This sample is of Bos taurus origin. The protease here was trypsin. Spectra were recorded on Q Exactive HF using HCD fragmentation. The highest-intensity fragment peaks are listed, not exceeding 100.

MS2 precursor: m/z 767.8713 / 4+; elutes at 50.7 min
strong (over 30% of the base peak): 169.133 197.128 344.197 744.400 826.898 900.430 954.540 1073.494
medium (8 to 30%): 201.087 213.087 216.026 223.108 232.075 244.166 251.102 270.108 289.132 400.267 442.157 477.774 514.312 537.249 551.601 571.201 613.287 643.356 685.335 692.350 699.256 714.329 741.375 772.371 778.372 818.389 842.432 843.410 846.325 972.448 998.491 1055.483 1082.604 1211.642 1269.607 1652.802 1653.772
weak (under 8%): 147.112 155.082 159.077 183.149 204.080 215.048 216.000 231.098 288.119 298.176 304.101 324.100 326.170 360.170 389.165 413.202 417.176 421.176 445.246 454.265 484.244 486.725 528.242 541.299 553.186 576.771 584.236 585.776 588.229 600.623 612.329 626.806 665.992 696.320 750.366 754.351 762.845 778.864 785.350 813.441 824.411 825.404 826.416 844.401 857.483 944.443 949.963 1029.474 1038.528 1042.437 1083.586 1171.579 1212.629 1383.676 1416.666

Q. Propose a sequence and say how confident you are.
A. AC[+57.0215]KPDLSAETPVFPGN[+0.9840]GDEQPLTENPRK
ID confidence: 0.95

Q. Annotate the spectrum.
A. 147.112 is y1; 155.082 is internal PG; 159.077 is internal SA; 169.133 is internal PV-CO; 197.128 is internal PV; 201.087 is internal AE; 204.080 is a2; 213.087 is internal PD; 231.098 is internal ET; 232.075 is b2; 270.108 is internal PGN[+0.9840]; 288.119 is internal SAE; 289.132 is internal C[+57.0215]K; 298.176 is internal TPV; 326.170 is internal PDL; 344.197 is internal PVF; 360.170 is b3; 389.165 is internal SAET; 400.267 is y3; 413.202 is b8-H2O²⁺; 417.176 is internal FPGN[+0.9840]; 442.157 is internal PGN[+0.9840]GD; 445.246 is internal TPVF; 454.265 is internal KPDL; 477.774 is y8²⁺; 484.244 is internal PDLSA; 486.725 is b9²⁺; 514.312 is y4; 528.242 is b10-H2O²⁺; 537.249 is b10²⁺; 551.601 is y15³⁺; 571.201 is internal PGN[+0.9840]GDE; 576.771 is b11-H2O²⁺; 585.776 is b11²⁺; 600.623 is y16³⁺; 613.287 is internal PDLSAE; 626.806 is b12-NH3²⁺; 643.356 is y5; 665.992 is y18³⁺; 685.335 is b6; 692.350 is y12²⁺; 744.400 is y6; 754.351 is b7-H2O; 772.371 is b7; 778.372 is y14²⁺; 818.389 is y15-NH3²⁺; 825.404 is b8-H2O; 826.898 is y15²⁺; 843.410 is b8; 857.483 is y7; 900.430 is y16²⁺; 949.963 is y17²⁺; 954.540 is y8; 972.448 is b9; 998.491 is y18²⁺; 1055.483 is b10-H2O; 1073.494 is b10; 1082.604 is y9; 1211.642 is y10; 1269.607 is b12; 1383.676 is y12; 1416.666 is b13; 1652.802 is y15

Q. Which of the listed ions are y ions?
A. y1, y3, y4, y5, y6, y7, y8, y9, y10, y12, y14, y15, y16, y17 and y18.